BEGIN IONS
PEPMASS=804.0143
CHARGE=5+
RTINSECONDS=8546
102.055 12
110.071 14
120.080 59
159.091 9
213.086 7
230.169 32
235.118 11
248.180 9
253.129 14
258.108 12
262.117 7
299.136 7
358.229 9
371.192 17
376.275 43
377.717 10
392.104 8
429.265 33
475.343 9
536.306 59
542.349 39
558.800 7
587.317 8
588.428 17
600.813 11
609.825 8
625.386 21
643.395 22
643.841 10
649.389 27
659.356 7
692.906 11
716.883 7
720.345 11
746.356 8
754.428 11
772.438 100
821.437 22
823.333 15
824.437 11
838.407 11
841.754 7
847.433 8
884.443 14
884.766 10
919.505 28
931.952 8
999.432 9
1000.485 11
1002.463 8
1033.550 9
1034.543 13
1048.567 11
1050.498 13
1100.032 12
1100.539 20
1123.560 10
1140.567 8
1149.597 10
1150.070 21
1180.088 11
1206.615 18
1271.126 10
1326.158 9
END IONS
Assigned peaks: imm. E at 102.055, imm. H at 110.071, imm. F at 120.080, imm. W at 159.091, whole tag at 230.169, internal QE at 258.108, internal FN at 262.117, b1 at 358.229, internal IQE at 371.192, y1 at 376.275, b2 at 429.265, y2 at 536.306, b3 at 542.349, b4-H2O at 625.386, b4 at 643.395, y10^2 at 643.841, y3 at 649.389, b5-H2O at 754.428, b5 at 772.438, y5 at 821.437, y13^2 at 838.407, y20^3 at 847.433, b6 at 919.505, b7 at 1033.550, y8 at 1048.567, y16^2 at 1050.498, y17^2 at 1100.032, y17^2 isotope at 1100.539, y18-H2O^2 at 1140.567, y9 at 1149.597, y21-NH3^2 at 1326.158
First choice: [TMT6plex]-QALTEFNTTIQEIVVTHWHHDHTGGIGDIC[Carbamidomethyl]K[TMT6plex] 0.99
Modified residues: a TMT 6/10/11-plex tag on the N-terminus, carbamidomethylation on C30 and a TMT 6/10/11-plex tag on K31; Chemical formula: C172[13C]8H277N47[15N]2O53S; Error: -1.6 ppm; Organism: Felis catus; Precursor neutral mass: 4015.035 Da; Stretches of unproven order: T8-Q11, E12-V14, T16-W18, H19-D21, G24-I26, G27-D28

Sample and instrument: Biological source: Felis catus. Recorded for this sample: material: kidney cortex. The protein sample was treated with trypsin for digestion. Data were collected on Orbitrap Fusion Lumos.